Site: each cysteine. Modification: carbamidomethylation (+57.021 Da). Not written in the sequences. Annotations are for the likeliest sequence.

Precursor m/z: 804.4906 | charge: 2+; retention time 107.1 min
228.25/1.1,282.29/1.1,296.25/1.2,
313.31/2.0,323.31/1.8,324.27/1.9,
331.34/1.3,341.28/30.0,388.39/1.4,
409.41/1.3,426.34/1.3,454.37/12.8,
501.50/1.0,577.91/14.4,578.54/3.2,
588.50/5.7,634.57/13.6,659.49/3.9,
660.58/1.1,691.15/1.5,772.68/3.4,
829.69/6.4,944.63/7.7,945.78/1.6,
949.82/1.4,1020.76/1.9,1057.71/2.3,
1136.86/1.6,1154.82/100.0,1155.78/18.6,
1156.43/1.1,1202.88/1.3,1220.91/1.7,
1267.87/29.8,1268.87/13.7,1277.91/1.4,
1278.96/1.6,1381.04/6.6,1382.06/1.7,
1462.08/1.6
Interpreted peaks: 331.34 y(3) | 388.39 y(4) | 501.50 y(5) | 588.50 y(6) | 659.49 y(7) | 772.68 y(8) | 829.69 y(9) | 944.63 y(10) | 1057.71 y(11) | 1154.82 y(12) | 577.91 y(12)++ | 1267.87 y(13) | 634.57 y(13)++ | 1381.04 y(14) | 228.25 b(2) | 341.28 b(3) | 454.37 b(4) | 1020.76 b(10) | 1277.91 b(13) | 323.31 b(3)-H2O | 324.27 b(3)-NH3 | 1202.88 b(12)-H2O | 660.58 y(7) M+1 | 945.78 y(10) M+1 | 1155.78 y(12) M+1 | 1268.87 y(13) M+1 | 1382.06 y(14) M+1
Candidate: NLILPIN(+0.98)GLASIGAIK
ID confidence: 99%
Mods: deamidation on N7; Precursor neutral mass: 1606.967 Da; Residues whose order the peaks leave open: N1-L2, A14-K16

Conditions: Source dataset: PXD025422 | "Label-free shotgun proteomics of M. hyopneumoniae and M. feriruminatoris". The study's record names Mesomycoplasma hyopneumoniae 232 and Mycoplasma feriruminatoris. Enzymatic digestion was performed using trypsin. Which instrument and fragmentation? LTQ Orbitrap Velos and CID. Fragment masses are of low resolution, good to about 0.5 m/z.